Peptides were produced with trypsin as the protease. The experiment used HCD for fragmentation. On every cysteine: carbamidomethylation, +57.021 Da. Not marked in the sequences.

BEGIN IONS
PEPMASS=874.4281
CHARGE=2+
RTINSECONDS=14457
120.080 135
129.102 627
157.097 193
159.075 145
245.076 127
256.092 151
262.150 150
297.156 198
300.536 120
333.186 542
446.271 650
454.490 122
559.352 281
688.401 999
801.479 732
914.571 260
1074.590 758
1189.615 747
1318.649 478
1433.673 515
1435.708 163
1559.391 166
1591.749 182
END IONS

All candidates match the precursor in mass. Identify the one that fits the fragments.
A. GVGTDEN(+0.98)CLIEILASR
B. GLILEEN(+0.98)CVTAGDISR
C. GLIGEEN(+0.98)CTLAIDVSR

Final answer: A, GVGTDEN(+0.98)CLIEILASR. Number of matched b and y ions: 13 for A, 1 for B and 1 for C.

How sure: 0.99
Labelled peaks: 688.401 = y6+, 1074.590 = y9+, 1189.615 = y10+, 801.479 = y7+, 446.271 = y4+, 129.102 = a2+, 333.186 = y3+, 1433.673 = y12+, 1318.649 = y11+, 559.352 = y5+, 914.571 = y8+, 297.156 = b4-H2O+, 157.097 = b2+, 1591.749 = y14+, 262.150 = y2+, 159.075 = GT internal, 245.076 = DE internal